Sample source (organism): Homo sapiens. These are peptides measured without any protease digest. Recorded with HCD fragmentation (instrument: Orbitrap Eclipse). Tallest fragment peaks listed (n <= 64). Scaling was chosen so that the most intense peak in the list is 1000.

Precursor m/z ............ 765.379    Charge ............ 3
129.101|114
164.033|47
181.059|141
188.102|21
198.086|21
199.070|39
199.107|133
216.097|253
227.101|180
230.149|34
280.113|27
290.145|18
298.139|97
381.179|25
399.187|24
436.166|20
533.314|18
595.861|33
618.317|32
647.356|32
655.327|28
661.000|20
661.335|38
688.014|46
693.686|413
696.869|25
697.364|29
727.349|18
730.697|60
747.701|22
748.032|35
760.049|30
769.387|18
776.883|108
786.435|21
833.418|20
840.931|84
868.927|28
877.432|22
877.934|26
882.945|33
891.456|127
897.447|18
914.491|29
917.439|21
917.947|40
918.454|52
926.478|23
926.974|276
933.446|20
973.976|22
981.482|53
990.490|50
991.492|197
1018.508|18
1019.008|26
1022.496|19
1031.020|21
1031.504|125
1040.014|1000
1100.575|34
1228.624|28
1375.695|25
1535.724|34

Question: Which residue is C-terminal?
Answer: Residue: valine (V).

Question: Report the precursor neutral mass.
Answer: The calculation (m/z − 1.00728) × 3 returns 2293.115 Da.

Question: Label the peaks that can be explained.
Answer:
533.314	y4
647.356	y5
696.869	y10(2+)
776.883	y11(2+)
840.931	y12(2+)
891.456	y13(2+)
926.974	y14(2+)
991.492	y15(2+)
661.335	y15(3+)
1040.014	y16(2+)
693.686	y16(3+)
216.097	b2
786.435	y6-NH3
914.491	y7-NH3
1100.575	y8-NH3
1228.624	y9-NH3
1375.695	y10-NH3
1535.724	y11-NH3
882.945	y13-NH3(2+)
918.454	y14-NH3(2+)
1031.020	y16-H2O(2+)
1031.504	y16-NH3(2+)
198.086	b2-H2O
199.070	b2-NH3
188.102	a2
199.107	internal PE-CO
227.101	internal PE
230.149	internal TK
298.139	internal PEA
399.187	internal PEAT
436.166	internal C[Carbamidomethyl]FQ

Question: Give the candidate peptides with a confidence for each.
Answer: SQPEATKC[Carbamidomethyl]FQWQRNMRKV
Estimated confidence: 0.99